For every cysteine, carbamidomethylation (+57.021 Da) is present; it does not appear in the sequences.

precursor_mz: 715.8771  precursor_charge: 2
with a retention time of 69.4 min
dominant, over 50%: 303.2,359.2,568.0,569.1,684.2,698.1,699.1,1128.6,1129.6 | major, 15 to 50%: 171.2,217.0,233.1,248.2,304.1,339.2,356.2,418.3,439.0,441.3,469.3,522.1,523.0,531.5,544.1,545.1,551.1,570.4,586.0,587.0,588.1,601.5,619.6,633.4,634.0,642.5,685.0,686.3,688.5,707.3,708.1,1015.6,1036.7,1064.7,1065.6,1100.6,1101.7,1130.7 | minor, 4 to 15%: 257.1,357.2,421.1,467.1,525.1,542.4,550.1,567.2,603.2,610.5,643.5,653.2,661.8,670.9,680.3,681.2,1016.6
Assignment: M[Oxidation]LETVRTPALHF
P(correct): 98%
Molecular formula: C64H103N17O18S
Calculated monoisotopic mass: 1429.7388 Da
Precursor error: +0.6 ppm
Backbone bonds with an ion: 4 of 11
Order taken from the database: E3-A9, H11-F12
Marked peaks: 233.1 = a2, 303.2 = y2, 469.3 = y4-H2O, 586.0 = y10++, 642.5 = y11++, 707.3 = precursor-H2O++, 1015.6 = b9, 1016.6 = b9 isotope, 1128.6 = b10, 1129.6 = b10 isotope

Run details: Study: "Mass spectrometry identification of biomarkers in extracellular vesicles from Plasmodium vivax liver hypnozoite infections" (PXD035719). The sample: material: plasma extracellular vesicles. Protein digestion was performed with trypsin. The peptide ions were fragmented by HCD; the mass spectrometer was Orbitrap Fusion Lumos. Fragment m/z values are accurate only to about 0.5.